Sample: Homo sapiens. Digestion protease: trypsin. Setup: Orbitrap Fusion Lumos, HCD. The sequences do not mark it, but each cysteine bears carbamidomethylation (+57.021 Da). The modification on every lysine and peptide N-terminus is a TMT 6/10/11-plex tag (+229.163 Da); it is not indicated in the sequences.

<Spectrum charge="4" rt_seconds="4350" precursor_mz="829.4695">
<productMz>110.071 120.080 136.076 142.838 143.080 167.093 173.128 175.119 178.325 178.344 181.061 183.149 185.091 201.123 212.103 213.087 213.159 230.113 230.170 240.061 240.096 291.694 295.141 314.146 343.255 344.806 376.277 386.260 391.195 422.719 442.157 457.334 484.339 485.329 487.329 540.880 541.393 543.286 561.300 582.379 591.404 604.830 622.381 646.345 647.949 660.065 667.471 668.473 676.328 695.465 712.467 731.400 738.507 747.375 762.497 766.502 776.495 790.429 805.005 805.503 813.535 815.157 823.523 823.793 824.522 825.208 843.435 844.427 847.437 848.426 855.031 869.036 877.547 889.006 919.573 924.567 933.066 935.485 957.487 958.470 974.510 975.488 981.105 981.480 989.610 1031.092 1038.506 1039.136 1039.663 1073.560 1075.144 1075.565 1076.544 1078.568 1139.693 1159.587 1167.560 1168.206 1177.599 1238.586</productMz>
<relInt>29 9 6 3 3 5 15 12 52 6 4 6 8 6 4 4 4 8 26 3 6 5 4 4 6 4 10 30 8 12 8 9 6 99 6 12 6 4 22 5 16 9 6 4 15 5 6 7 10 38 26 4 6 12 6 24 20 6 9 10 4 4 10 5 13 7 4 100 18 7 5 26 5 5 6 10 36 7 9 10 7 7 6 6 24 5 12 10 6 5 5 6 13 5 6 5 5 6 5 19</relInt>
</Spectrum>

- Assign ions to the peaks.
  844.43	y9
933.07	b13++
110.07	Imm-H
230.17	intact tag
869.04	b12++
712.47	b9++
989.61	b14++
776.50	b10++
1238.59	y13
591.40	b7++
647.95	b8++
747.38	y8
1038.51	y11
175.12	y1
422.72	y9++
540.88	b6++
1039.14	b15++
805.50	b11++ isotope
805.01	b11++
230.11	int. ASA
825.21	parent-NH3++++
343.26	b1
981.48	y10
981.11	b14-NH3++
484.34	b5++
1167.56	y12
314.15	int. QGQ
212.10	int. ASA-H2O

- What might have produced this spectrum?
  LGPLKLTLEQGQQLVAEGHPGASQASAR
Chance of being right: 0.99

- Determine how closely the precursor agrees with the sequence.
  Theoretical m/z = 829.4701, thus error = -0.7 ppm.

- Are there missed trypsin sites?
  1 altogether: after K5.

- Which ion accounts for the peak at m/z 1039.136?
  The ion b15++ gives the peak at m/z 1039.136; it corresponds to the first 15 residues (LGPLKLTLEQGQQLV), charge 2+.

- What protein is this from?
  Spectrin beta chain, non-erythrocytic 2 (SPTBN2, O15020), residues 694 to 721.